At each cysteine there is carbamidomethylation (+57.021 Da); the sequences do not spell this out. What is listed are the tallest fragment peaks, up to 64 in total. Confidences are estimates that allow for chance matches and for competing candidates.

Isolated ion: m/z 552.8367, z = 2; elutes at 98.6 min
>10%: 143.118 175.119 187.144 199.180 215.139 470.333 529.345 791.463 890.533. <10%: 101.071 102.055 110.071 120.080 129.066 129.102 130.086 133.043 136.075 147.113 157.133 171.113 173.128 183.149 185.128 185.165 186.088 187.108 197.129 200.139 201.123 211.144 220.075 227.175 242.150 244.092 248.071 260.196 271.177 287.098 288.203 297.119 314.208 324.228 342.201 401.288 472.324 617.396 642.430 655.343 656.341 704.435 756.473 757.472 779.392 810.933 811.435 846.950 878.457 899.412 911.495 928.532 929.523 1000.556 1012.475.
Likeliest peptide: TIVSSFPILK
Confidence: secure, 99%
Alternatives: none found
Modified residues: none
Chemical formula: C53H89N11O14
Theoretical neutral mass: 1103.6590 Da
Precursor mass error: -0.2 ppm
Intensity explained: 49%
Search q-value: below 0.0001
Order not fixed by the main ion series: T1-I2, P7-I8
Fragment assignments: [(120.080, "imm F"), (129.102, "y1-H2O"), (130.086, "y1-NH3"), (147.113, "y1"), (183.149, "internal PI-CO"), (187.108, "internal VS"), (187.144, "a2"), (197.129, "b2-H2O"), (211.144, "internal PI"), (215.139, "b2"), (260.196, "y2"), (314.208, "b3"), (324.228, "internal PIL"), (470.333, "y4"), (617.396, "y5"), (704.435, "y6"), (791.463, "y7"), (890.533, "y8")]
Probable co-eluting peptide: LLDQGQAGDNIGALIR, charge 3, m/z 551.97; its peaks: y1 175.119, b2 227.175, y2 288.203, b3 342.201, y3 401.288, y4 472.324, y5 529.345, y6 642.430, b6 655.343, y7 756.473

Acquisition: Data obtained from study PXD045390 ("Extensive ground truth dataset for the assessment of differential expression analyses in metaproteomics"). Protease: trypsin. Peptides were fragmented with HCD and the spectra were recorded on Orbitrap Exploris 480.